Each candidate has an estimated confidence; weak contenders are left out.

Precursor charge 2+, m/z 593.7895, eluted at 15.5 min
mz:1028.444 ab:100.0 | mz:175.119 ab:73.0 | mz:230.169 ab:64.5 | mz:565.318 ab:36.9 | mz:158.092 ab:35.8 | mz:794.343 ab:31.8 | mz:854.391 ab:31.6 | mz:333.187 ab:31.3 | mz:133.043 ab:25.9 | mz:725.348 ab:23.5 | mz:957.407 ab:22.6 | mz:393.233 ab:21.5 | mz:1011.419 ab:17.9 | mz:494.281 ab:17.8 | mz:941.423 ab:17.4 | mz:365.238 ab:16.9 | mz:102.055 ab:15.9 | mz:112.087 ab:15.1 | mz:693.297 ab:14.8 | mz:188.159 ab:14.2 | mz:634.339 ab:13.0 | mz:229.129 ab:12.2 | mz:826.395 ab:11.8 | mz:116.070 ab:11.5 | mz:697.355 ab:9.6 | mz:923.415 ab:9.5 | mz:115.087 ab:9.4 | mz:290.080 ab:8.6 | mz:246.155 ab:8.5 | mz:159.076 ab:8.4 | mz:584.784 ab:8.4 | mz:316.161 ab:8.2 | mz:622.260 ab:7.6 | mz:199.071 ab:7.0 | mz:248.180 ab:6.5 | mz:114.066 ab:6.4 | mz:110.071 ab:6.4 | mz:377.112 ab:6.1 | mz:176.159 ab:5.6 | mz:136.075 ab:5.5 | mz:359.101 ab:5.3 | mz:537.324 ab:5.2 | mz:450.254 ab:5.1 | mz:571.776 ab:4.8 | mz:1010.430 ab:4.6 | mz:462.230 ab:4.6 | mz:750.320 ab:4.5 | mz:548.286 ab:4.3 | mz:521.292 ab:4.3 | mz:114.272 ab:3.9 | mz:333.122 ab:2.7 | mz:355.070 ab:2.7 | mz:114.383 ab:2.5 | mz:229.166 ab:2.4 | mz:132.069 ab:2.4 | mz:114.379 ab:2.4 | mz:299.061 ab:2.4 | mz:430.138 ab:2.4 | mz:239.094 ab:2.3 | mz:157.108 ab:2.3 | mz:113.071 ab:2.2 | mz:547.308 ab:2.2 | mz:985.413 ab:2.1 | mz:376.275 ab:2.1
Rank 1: (tmt)-YTAC(cam)ESAR (99%)
Theoretical neutral mass: 1185.5651 Da
Error: -0.6 ppm
Intensity explained: 68%
Backbone bonds with an ion: 7 of 7
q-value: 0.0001
Labelled peaks: 175.12 is y1, 230.17 is intact tag, 565.32 is b3, 158.09 is y1-17, 794.34 is y7, 854.39 is b5, 333.19 is y3, 133.04 is imm. C(cam), 725.35 is b4, 393.23 is b1, 494.28 is b2, 941.42 is b6, 365.24 is a1, 102.06 is imm. E, 112.09 is imm. R-17, 693.30 is y6, 229.13 is y2-17, 826.40 is a5, 697.36 is a4, 923.42 is b6-18, 290.08 is internal-C(cam)E, 246.16 is y2, 159.08 is internal-SA, 584.78 is prec-18^2+, 316.16 is y3-17, 622.26 is y5, 377.11 is internal-C(cam)ES, 136.08 is imm. Y, 359.10 is internal-C(cam)ES-18, 537.32 is a3, 462.23 is y4, 333.12 is internal-TAC(cam), 157.11 is y1-18, 547.31 is b3-18

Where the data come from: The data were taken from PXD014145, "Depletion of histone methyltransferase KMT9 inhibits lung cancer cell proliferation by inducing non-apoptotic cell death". The sample originates from Homo sapiens. The sample: strain: A549; material: cells; time: 3 days after transfection; medium: DMEM with 10% fetal calf serum; mixed conditions: siControl and siKMT9alpha knock-down, 4 replicates each. The proteins were cleaved with trypsin. Spectra were recorded on Q Exactive using HCD fragmentation.